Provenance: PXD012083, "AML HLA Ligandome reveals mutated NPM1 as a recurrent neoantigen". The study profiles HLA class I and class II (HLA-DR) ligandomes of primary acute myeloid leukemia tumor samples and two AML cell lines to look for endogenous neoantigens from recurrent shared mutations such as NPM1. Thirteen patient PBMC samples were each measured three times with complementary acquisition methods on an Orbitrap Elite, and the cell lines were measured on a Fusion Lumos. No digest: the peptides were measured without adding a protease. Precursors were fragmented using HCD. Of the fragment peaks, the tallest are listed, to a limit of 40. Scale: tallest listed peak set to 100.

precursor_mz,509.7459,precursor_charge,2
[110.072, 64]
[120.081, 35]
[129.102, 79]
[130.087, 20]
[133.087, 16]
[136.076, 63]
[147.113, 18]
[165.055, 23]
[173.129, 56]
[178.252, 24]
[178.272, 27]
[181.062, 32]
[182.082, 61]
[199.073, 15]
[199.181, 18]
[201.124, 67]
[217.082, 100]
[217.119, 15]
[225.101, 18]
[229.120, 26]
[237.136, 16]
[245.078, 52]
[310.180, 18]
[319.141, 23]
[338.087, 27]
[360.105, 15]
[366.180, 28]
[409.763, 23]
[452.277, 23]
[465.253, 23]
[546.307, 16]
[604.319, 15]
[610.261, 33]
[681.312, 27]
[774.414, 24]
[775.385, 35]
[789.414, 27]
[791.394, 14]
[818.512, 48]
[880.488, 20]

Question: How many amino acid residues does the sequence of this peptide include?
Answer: Length: 8 residues.

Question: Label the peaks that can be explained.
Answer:
m/z 182.082: y1 +Y
m/z 310.180: y2 +K
m/z 546.307: y4 +HV
m/z 774.414: y6 +DL
m/z 245.078: b2 +DE
m/z 360.105: b3 +D
m/z 217.082: a2
m/z 366.180: internal-DLH
m/z 110.072: immonium H
m/z 136.076: immonium Y

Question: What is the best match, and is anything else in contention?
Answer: DEDLHVKY [0.98]

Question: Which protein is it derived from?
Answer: Solute carrier family 12 member 4 (SLC12A4, Q9UP95), residues 701 to 708.

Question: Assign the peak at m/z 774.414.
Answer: m/z: 774.414 | Ion: y6 | Description: the last 6 residues (DLHVKY), charge 1+